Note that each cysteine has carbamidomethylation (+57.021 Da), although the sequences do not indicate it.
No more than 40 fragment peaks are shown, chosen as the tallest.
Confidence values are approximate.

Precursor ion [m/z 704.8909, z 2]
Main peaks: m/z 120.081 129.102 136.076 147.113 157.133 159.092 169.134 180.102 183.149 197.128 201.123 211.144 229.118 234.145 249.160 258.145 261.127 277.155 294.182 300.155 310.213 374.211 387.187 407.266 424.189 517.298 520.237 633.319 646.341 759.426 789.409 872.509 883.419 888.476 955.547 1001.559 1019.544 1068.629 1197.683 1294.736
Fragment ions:
y1 +K	147.113
y4 +LQE	517.298
y5 +E	646.341
y6 +L	759.426
y7 +I	872.509
y8 +M[Oxidation]	1019.544
b2 +LY	277.155
y1-H2O	129.102
y2-H2O	258.145
y3-NH3	387.187
y8-CH4SO	955.547
y9-CH4SO	1068.629
a2	249.160
internal-IM[Oxidation]I	374.211
internal-YIM[Oxidation]	424.189
Y immonium	136.076
First choice: LYIM[Oxidation]ILELQEK
Posterior probability: 0.99
PTMs: oxidation on M4
Molecular formula: C65H109N13O19S
Calculated monoisotopic mass: 1407.7683 Da
Matched intensity: 43%

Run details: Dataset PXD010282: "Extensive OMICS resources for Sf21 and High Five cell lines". Species in the dataset: Spodoptera frugiperda and Trichoplusia ni. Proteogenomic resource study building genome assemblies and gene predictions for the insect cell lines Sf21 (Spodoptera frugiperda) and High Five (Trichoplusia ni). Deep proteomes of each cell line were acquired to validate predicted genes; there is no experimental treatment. Proteolysis: trypsin. The software merged each recognised isotope cluster into one peak at charge 1.